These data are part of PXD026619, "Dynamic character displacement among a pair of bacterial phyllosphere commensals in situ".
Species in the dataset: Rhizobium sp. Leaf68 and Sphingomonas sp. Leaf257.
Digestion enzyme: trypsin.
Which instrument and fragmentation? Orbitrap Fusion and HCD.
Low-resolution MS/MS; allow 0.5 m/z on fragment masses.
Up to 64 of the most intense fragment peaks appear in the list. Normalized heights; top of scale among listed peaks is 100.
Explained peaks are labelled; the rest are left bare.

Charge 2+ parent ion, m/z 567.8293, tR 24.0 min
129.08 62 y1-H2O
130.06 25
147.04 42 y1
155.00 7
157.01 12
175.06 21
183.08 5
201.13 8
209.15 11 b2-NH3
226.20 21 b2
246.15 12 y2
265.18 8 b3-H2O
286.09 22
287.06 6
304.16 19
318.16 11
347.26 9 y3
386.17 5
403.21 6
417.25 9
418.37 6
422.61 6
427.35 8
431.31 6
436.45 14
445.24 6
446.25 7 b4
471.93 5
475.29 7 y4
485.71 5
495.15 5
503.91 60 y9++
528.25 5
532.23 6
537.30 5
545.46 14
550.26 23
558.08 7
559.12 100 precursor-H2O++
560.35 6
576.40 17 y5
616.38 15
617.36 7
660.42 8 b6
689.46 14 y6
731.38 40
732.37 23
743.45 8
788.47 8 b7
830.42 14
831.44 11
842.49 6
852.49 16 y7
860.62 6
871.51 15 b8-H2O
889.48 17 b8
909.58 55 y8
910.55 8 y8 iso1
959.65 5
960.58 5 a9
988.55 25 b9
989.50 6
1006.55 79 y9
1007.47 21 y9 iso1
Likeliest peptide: KPGYLTQTVK
How sure: very strong
Modifications: none; Formula: C52H87N13O15; Calculated monoisotopic mass: 1133.6445 Da; Precursor mass error: -0.4 ppm; Explained intensity: 60%; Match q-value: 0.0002; From protein: Adenosylhomocysteinase (ahcY, A0ABU5LNU6); Position in protein: 181-190; Observed mass: 1133.644 Da; Residues the ladder does not order: none